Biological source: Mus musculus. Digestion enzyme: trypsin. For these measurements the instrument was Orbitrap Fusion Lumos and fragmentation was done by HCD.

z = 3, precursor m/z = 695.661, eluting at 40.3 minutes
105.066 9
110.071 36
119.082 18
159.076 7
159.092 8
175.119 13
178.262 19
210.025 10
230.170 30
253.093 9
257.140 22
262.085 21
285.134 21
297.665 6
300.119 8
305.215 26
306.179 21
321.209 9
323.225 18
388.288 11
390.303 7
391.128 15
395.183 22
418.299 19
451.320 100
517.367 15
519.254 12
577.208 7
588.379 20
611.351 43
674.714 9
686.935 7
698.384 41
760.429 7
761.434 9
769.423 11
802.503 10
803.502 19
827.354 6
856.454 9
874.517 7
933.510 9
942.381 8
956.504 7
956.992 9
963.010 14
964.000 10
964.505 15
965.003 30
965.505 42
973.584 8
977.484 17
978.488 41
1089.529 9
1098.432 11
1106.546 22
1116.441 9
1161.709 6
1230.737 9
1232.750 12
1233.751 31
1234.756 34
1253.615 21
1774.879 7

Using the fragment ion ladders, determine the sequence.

The 3+ precursor at m/z 695.661 corresponds to a neutral mass of 2083.961 Da.

y ions in order from the C-terminus, measured from water plus a proton (19.018):
y1 451.320: +432.302 = K(+304.21)
y2 611.351: +160.031 = C(+57.02)
y3 698.384: +87.033 = S
y4 769.423: +71.039 = A
y5 856.454: +87.031 = S
Subtracting the last y ion from MH+: 1228.51 = an open gap

Stepping through the b ions from the N-terminus, beginning from a proton (1.007):
b2 262.085: +261.078 = perhaps C(+57.02) + T, or M(+15.99) + N (order unknown)
b3 391.128: +129.043 = E
b4 577.208: +186.080 = W
b6 827.354: +250.146 = perhaps H + L/I (order unknown)
b7 942.381: +115.027 = D
b9 1116.441: +174.060 = perhaps S + S

The complement of y 856.454 lies 113.08 from b 1116.441: L/I

These singly charged ions give only part of the sequence: {261.078}EW{250.146}D{174.060}LSASC[+57.0215]K[+304.2071]. I and L are not distinguished.

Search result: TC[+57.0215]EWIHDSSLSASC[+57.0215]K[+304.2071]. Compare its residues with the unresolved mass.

TC[+57.0215] weighs 261.078, for the gap of 261.078.
IH weighs 250.143, for the gap of 250.146.
SS weighs 174.064, for the gap of 174.060.
The whole peptide comes to 2083.963 Da, against 2083.961 measured.

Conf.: near certain, 99%
Fragment matches:
immonium H	110.071
immonium W	159.092
b2	262.085
y2-NH3^2	297.665
tag ion	305.215
y2^2	306.179
b3	391.128
y1	451.320
b4	577.208
y2	611.351
y3	698.384
y4	769.423
b6	827.354
y5	856.454
b7	942.381
b9-H2O	1098.432
b9	1116.441